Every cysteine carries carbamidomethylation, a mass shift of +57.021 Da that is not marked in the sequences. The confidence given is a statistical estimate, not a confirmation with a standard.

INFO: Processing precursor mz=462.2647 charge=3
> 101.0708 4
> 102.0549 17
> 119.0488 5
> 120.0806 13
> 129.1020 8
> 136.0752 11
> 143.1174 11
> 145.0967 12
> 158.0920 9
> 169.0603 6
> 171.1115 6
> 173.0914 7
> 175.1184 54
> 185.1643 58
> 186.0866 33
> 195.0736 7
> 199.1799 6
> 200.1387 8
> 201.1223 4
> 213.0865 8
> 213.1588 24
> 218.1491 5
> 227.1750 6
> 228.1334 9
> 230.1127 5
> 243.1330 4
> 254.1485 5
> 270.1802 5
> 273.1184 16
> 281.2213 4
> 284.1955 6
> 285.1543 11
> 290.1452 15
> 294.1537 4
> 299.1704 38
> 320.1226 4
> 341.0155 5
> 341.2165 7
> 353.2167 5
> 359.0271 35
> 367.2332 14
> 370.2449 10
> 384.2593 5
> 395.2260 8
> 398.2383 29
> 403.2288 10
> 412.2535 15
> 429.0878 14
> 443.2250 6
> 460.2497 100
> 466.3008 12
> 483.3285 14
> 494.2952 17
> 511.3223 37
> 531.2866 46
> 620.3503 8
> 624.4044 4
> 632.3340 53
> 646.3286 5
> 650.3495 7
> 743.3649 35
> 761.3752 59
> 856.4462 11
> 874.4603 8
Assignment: LVANLIETAGIDR (confidence 99%)
Elemental formula: C60H105N17O20; Calculated monoisotopic mass: 1383.7722 Da; Matched intensity: 80%; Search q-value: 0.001; Protein: Ribose-phosphate pyrophosphokinase A (prsA, Q54PA9); Location: 113-125; Organism: Dictyostelium discoideum; Residues the ladder does not order: L1-V2
Peaks accounted for:
102.0549 → imm(E)
143.1174 → VA-28 internal
145.0967 → TA-28 internal
158.0920 → y1-17
171.1115 → VA internal
173.0914 → TA internal
175.1184 → y1
185.1643 → a2
186.0866 → AN internal
199.1799 → LI-28 internal
200.1387 → NL-28 internal
213.1588 → b2
227.1750 → LI internal
228.1334 → NL internal
230.1127 → TAG internal
243.1330 → IE internal
273.1184 → y2-17
284.1955 → b3
285.1543 → VAN internal
290.1452 → y2
299.1704 → ANL internal
341.2165 → NLI internal
370.2449 → a4
398.2383 → b4
403.2288 → y3
412.2535 → ANLI internal
443.2250 → y4-17
460.2497 → y4
483.3285 → a5
494.2952 → b5-17
511.3223 → b5
531.2866 → y5
624.4044 → b6
632.3340 → y6
743.3649 → y7-18
761.3752 → y7
856.4462 → y8-18
874.4603 → y8

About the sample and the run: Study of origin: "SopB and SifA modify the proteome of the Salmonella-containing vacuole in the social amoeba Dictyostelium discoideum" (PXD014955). The study's record names Dictyostelium discoideum and Salmonella enterica subsp. enterica serovar Typhimurium str. 14028S. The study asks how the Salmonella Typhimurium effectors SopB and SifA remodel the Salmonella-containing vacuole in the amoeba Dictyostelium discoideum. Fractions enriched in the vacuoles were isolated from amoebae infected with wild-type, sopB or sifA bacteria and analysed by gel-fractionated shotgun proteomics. Experimental condition: fraction: gel slice 7. Digestion enzyme: trypsin. Note that the data were acquired on Q Exactive with HCD fragmentation.